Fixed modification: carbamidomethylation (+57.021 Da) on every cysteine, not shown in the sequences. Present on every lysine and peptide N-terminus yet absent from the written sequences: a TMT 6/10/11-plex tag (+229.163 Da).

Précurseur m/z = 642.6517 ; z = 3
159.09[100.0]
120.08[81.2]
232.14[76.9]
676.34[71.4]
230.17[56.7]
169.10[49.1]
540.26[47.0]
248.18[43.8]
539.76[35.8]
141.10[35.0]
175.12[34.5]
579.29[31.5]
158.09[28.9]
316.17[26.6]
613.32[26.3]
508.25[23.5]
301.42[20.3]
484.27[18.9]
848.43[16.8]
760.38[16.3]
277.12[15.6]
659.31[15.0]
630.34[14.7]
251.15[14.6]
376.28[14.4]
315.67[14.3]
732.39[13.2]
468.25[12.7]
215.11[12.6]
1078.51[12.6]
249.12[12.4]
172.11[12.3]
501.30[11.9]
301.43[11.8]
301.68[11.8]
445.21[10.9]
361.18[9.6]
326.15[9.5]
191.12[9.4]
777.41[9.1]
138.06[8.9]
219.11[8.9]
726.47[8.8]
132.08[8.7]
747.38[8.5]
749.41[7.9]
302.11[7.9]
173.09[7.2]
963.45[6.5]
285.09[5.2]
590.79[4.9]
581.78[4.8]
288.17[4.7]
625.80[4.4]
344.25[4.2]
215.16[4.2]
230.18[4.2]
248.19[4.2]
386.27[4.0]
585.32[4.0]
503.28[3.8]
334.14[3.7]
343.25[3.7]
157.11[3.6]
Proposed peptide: RDEFWDTAPAFEGR [high]
Mods: only the fixed ones
Elemental formula: C84[13C]4H125N22[15N]O26
Precursor mass error: +3.2 ppm
Cleavages seen: 13 of 13
Observed mass: 1924.933 Da
Order not fixed by the main ion series: none
Ion assignments:
  175.12 y1
  232.14 y2
  361.18 y3
  508.25 y4
  579.29 y5
  676.34 y6
  747.38 y7
  848.43 y8
  963.45 y9
  386.27 b1
  501.30 b2
  251.15 b2 2+
  630.34 b3
  315.67 b3 2+
  777.41 b4
  1078.51 b6
  539.76 b6 2+
  625.80 b8 2+
  157.11 y1-H2O
  158.09 y1-NH3
  215.11 y2-NH3
  659.31 y6-NH3
  484.27 b2-NH3
  613.32 b3-NH3
  760.38 b4-NH3
  749.41 a4
  141.10 int(AP-CO)
  169.10 int(AP)
  173.09 int(TA)
  191.12 int(AF-CO)
  219.11 int(AF)
  249.12 int(EF-CO)
  277.12 int(EF)
  302.11 int(WD)
  316.17 int(PAF)
  334.14 int(FEG)
  445.21 int(PAFE)
  120.08 F immonium
  159.09 W immonium
  230.17 tag ion
  540.26 b6 2+ isotope

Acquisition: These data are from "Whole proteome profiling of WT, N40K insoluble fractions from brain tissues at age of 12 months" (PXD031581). The sample was sourced from Mus musculus. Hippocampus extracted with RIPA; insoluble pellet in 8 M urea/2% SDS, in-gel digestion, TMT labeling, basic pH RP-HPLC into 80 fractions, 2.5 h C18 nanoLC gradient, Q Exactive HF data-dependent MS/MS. Recorded for this sample: run type: fraction series; material: hippocampus; time: 12 months of age; extract: RIPA-insoluble fraction (8 M urea, 2% SDS); tmt mix: wild type and N40K transgenic; fraction: 33. Peptides were generated by digestion with trypsin. The instrument was Q Exactive HF, and the fragmentation method was HCD.